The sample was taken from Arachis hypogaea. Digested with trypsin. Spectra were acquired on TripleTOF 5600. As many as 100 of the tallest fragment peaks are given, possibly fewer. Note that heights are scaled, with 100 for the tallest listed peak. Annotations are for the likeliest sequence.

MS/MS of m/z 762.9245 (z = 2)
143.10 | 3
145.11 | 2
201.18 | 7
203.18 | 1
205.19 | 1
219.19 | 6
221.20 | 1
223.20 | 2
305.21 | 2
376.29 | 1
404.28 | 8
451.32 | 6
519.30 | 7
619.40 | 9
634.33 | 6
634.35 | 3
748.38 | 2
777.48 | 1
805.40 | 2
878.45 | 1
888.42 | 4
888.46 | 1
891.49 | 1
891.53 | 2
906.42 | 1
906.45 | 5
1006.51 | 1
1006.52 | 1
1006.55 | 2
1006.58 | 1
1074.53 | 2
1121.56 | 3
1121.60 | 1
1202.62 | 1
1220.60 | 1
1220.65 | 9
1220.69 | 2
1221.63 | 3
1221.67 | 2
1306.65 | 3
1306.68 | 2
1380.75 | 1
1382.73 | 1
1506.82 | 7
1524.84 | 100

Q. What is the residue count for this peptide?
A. 9 residues in total.

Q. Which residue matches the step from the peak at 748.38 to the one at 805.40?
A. The residue mass of glycine (G) is 57.02, which matches the gap of 57.02.

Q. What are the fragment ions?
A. y1 (451.32) | y3 (619.40) | y5 (777.48) | y7 (1006.55) | y8 (1121.56) | b1 (404.28) | b2 (519.30) | b3 (634.33) | b4 (748.38) | b5 (805.40) | b6 (906.45) | b8 (1074.53) | b6-H2O (888.42) | a1 (376.29) | a6 (878.45) | prec (1524.84) | cleaved tag (305.21)

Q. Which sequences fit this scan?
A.
1. (itraq8)-VDDNGTPAK(itraq8), probability 99%